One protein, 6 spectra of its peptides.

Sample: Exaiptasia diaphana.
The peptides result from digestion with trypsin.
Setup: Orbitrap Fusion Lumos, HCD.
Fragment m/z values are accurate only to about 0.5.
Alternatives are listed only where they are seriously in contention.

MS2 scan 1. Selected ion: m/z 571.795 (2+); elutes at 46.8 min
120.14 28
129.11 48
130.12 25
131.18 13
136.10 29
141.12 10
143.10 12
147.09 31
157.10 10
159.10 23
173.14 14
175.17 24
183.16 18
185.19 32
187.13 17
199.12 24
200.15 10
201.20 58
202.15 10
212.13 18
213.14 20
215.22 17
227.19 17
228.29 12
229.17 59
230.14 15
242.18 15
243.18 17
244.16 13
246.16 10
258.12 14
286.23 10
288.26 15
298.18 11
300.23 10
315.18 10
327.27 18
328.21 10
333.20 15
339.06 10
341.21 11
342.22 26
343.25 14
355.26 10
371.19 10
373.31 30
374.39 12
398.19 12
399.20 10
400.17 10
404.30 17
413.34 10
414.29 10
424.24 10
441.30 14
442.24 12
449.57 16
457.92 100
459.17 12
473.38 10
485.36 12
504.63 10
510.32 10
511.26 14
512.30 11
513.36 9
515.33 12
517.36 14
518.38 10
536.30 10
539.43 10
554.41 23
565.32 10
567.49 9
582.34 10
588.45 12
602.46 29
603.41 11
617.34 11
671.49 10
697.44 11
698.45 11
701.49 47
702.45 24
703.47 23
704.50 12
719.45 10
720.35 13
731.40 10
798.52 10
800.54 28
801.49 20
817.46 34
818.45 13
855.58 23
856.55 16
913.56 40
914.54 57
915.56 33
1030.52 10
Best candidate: IDPNDALAWK (99%)
Peaks accounted for: 129.11 y1-H2O, 147.09 y1, 159.10 imm(W), 201.20 a2, 229.17 b2, 298.18 a3, 315.18 y2-H2O, 333.20 y2, 404.30 y3, 457.92 y8 2+, 517.36 y4, 588.45 y5, 703.47 y6, 704.50 y6 M+1, 817.46 y7, 818.45 y7 M+1, 914.54 y8, 915.56 y8 M+1

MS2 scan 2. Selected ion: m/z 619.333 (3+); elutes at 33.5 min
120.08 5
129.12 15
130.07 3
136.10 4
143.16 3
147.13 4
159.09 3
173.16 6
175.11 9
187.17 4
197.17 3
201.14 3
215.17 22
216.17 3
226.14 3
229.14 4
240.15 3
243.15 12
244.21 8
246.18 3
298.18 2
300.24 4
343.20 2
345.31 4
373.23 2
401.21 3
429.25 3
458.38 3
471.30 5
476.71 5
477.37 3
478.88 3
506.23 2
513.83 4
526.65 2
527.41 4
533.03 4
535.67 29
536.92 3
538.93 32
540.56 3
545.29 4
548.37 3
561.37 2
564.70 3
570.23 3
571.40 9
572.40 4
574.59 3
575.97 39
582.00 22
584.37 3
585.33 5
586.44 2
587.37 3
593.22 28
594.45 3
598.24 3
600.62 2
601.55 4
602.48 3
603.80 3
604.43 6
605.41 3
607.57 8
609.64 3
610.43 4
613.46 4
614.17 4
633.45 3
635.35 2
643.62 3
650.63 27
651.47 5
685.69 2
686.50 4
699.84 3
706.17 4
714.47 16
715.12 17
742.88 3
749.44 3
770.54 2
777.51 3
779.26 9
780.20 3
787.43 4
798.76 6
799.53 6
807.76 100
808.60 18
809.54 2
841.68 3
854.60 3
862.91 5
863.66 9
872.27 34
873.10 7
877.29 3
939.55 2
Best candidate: LEGEKDDINRDLLVAR (99%)
Peaks accounted for: 175.11 y1, 215.17 a2 or b4 2+, 243.15 b2, 246.18 y2, 300.24 b3, 345.31 y3, 429.25 b4, 458.38 y4, 535.67 y9 2+, 538.93 y14 3+, 571.40 y5, 572.40 y5 M+1, 582.00 y15 3+, 593.22 y10 2+, 650.63 y11 2+, 686.50 y6, 714.47 y12 2+, 779.26 y13 2+, 787.43 b7, 807.76 y14 2+, 872.27 y15 2+

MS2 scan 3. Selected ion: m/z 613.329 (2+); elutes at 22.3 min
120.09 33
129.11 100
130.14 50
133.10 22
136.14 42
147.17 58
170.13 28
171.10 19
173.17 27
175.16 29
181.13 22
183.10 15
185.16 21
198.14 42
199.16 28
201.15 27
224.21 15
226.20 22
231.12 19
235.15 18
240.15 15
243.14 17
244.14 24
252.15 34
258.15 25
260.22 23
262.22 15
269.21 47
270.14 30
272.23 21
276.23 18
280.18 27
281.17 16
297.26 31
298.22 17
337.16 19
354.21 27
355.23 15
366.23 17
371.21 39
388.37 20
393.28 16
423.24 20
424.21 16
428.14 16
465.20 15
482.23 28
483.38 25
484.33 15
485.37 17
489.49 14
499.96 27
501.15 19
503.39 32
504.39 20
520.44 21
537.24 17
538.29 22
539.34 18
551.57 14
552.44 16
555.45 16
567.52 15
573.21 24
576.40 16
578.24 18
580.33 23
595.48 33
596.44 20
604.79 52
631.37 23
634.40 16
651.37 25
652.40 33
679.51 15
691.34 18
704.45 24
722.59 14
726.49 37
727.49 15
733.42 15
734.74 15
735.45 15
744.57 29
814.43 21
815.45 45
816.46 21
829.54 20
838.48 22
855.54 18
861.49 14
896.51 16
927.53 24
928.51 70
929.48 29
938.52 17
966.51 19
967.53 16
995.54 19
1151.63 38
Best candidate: (-17.03)-QNQQLKDQLK (99%)
Peaks accounted for: 129.11 y1-H2O, 147.17 y1, 198.14 a2, 226.20 b2, 260.22 y2, 337.16 b3-NH3, 354.21 b3, 388.37 y3, 465.20 b4-NH3, 482.23 b4, 485.37 y4-H2O, 503.39 y4, 595.48 b5, 604.79 precursor-H2O 2+, 631.37 y5, 744.57 y6, 838.48 b7, 855.54 y7-NH3, 966.51 b8

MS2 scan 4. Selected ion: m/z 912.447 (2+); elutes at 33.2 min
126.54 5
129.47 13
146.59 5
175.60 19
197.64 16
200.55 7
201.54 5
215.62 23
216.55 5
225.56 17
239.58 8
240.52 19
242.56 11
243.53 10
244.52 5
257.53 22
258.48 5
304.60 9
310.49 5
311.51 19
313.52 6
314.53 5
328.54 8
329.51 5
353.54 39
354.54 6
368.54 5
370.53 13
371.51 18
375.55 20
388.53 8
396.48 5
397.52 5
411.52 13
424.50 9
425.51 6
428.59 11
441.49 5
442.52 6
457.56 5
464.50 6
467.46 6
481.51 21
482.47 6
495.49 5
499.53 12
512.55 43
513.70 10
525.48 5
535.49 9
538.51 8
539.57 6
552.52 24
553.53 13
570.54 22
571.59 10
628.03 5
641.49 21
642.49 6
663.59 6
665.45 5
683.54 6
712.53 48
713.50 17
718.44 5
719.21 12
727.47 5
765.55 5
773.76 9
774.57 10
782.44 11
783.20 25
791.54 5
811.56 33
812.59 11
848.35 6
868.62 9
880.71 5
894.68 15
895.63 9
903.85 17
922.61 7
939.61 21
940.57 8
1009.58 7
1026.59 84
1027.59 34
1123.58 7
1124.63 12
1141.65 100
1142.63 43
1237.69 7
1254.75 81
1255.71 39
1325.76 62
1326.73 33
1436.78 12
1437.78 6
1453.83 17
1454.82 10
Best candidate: ELQQALDSQVAEHAER (99%)
Peaks accounted for: 353.54 b3-H2O, 371.51 b3, 375.55 y3, 481.51 b4-H2O, 495.49 y4-NH3, 499.53 b4, 512.55 y4, 513.70 y4 M+1, 552.52 b5-H2O, 570.54 b5, 571.59 b5 M+1, 628.03 y11 2+, 641.49 y5, 642.49 y5 M+1, 663.59 y12 2+, 665.45 b6-H2O, 683.54 b6, 712.53 y6, 713.50 y6 M+1, 791.54 y14 2+, 811.56 y7, 812.59 y7 M+1, 848.35 y15 2+, 868.62 b8-NH3, 903.85 precursor-H2O 2+, 922.61 y8-NH3, 939.61 y8, 940.57 y8 M+1, 1009.58 y9-NH3, 1026.59 y9, 1027.59 y9 M+1, 1123.58 y10-H2O, 1124.63 y10-NH3, 1141.65 y10, 1142.63 y10 M+1, 1237.69 y11-NH3, 1254.75 y11, 1255.71 y11 M+1, 1325.76 y12, 1326.73 y12 M+1, 1436.78 y13-NH3, 1437.78 y13-NH3 M+1, 1453.83 y13, 1454.82 y13 M+1

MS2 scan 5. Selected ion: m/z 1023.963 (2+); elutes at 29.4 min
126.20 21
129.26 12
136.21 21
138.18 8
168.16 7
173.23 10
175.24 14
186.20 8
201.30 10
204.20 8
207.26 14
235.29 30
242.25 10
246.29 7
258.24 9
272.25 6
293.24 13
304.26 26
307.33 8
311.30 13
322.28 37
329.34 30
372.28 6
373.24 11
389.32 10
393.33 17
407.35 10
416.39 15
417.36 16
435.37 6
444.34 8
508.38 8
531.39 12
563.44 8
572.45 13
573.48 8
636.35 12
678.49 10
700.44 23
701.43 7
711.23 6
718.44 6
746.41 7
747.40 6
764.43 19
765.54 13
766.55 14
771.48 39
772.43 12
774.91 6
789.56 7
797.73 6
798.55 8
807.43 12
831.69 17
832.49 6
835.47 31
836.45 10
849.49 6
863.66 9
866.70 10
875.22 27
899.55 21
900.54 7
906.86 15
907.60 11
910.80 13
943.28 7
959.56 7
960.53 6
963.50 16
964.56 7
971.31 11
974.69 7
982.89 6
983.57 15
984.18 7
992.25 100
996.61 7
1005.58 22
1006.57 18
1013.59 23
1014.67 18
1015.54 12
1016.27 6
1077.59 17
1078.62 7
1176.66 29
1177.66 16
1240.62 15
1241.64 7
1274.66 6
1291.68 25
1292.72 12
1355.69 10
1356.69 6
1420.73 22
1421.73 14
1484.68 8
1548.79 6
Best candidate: YASLQEDYNKAQQDM(+15.99)AR (99%)
Peaks accounted for: 175.24 y1, 207.26 a2, 235.29 b2, 246.29 y2, 304.26 b3-H2O, 322.28 b3, 393.33 y3, 407.35 a4, 417.36 b4-H2O, 435.37 b4, 508.38 y4, 563.44 b5, 636.35 y5, 678.49 y11 2+, 746.41 y6-H2O, 764.43 y6, 789.56 b7-H2O, 807.43 b7, 835.47 y7, 836.45 y7 M+1, 863.66 y14 2+, 963.50 y8, 964.56 y8 M+1, 1077.59 y9, 1078.62 y9 M+1, 1240.62 y10, 1241.64 y10 M+1, 1355.69 y11, 1356.69 y11 M+1, 1484.68 y12

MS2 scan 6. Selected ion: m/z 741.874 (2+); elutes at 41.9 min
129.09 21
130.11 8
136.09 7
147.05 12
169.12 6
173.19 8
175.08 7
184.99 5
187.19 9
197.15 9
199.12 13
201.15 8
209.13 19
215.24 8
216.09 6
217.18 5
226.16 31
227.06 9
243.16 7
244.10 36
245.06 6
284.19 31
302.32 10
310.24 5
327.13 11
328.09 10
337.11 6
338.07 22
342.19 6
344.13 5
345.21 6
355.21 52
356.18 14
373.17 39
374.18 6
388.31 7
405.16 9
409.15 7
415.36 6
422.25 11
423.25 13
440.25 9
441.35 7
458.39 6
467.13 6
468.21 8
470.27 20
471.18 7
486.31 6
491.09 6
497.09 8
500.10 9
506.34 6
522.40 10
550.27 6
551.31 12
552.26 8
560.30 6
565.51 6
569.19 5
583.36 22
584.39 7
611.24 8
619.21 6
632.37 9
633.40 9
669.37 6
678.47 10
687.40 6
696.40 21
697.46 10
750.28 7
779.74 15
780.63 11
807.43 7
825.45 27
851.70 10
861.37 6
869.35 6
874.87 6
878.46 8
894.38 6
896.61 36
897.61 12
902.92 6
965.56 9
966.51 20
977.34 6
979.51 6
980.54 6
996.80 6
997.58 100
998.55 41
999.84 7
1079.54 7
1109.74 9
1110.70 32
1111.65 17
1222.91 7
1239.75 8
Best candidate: ENEITAELLDAHK (99%)
Peaks accounted for: 129.09 y1-H2O, 147.05 y1, 226.16 b2-H2O, 244.10 b2, 284.19 y2, 345.21 a3, 355.21 y3, 373.17 b3, 374.18 b3 M+1, 468.21 b4-H2O, 470.27 y4, 471.18 y4 M+1, 486.31 b4, 569.19 b5-H2O, 583.36 y5, 584.39 y5 M+1, 696.40 y6, 697.46 y6 M+1, 807.43 y7-H2O, 825.45 y7, 878.46 y8-H2O, 896.61 y8, 897.61 y8 M+1, 979.51 y9-H2O, 997.58 y9, 998.55 y9 M+1, 1110.70 y10, 1111.65 y10 M+1, 1239.75 y11

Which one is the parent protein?
Uncharacterized protein (A0A913WWE5).